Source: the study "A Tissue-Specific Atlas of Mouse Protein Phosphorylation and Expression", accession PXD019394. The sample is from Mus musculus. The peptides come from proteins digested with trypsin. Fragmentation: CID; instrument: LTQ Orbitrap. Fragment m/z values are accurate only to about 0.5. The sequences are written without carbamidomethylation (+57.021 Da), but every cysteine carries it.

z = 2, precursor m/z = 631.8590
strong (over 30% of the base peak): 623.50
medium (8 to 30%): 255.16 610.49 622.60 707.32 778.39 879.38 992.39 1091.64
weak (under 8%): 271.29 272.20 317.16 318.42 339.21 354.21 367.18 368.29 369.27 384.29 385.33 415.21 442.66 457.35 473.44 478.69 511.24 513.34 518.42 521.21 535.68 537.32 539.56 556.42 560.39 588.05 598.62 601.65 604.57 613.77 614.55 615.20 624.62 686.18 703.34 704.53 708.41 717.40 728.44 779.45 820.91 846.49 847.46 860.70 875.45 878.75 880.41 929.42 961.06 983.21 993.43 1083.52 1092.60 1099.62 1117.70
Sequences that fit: {"[Carbamyl]-KVITAFNEGLK": 0.90}
Modifications: carbamylation on the N-terminus | Theoretical neutral mass: 1261.7030 Da | Precursor error: +0.3 ppm | Backbone bonds with an ion: 6 of 10 | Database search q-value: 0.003 | Stretches of unproven order: N7-K11
Marked peaks: b2 at 271.29; y6++ at 354.21; b3-NH3 at 367.18; b3 at 384.29; b5 at 556.42; y5 at 560.39; precursor-H2O++ at 622.60; y6 at 707.32; y6 M+1 at 708.41; y7 at 778.39; y7 M+1 at 779.45; y8 at 879.38; y8 M+1 at 880.41; y9 at 992.39; y9 M+1 at 993.43; y10 at 1091.64; y10 M+1 at 1092.60